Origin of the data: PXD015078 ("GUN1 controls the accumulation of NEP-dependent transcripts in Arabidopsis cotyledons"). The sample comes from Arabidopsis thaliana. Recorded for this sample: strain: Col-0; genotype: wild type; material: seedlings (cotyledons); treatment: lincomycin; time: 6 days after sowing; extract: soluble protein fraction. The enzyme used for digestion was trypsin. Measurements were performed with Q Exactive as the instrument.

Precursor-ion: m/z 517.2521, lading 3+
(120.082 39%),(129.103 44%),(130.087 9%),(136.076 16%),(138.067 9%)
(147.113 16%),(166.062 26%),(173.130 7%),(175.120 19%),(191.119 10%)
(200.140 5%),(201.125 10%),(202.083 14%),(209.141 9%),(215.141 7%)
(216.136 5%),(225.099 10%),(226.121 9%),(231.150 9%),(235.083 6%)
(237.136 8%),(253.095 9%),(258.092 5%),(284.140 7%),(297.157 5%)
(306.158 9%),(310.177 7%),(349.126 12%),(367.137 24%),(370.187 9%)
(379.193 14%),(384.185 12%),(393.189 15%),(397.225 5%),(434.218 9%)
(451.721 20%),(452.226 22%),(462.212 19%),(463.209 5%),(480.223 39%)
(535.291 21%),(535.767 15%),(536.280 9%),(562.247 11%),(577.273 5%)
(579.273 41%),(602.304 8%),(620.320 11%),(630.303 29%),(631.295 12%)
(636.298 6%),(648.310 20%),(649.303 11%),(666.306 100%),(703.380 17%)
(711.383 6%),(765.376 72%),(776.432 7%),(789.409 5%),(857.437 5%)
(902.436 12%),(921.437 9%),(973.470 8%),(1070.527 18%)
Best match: (+27.99)-HSNIPAHVSPC(+57.02)FR, tentative, 55% / HS(+27.99)NIPAHVSPC(+57.02)FR, speculative, 30%
The peaks do not settle the modification site.
Precursor neutral mass: 1548.734 Da
Identified fragments, assuming the first:
175.120 → y1 +R
579.273 → y4 +PC(+57.02)F
666.306 → y5 +S
765.376 → y6 +V
902.436 → y7 +H
451.721 → y7++
973.470 → y8 +A
1070.527 → y9 +P
535.767 → y9++
166.062 → b1 +(+27.99)-H
253.095 → b2 +S
367.137 → b3 +N
480.223 → b4 +I
577.273 → b5 +P
648.310 → b6 +A
393.189 → b7++ +H
562.247 → y4-NH3
235.083 → b2-H2O
349.126 → b3-H2O
462.212 → b4-H2O
630.303 → b6-H2O
384.185 → b7-H2O++
138.067 → a1
225.099 → a2
452.226 → a4
620.320 → a6
202.083 → internal SN
209.141 → internal HV-CO
237.136 → internal HV
258.092 → internal PC(+57.02)
306.158 → internal PAH
120.082 → imm(F)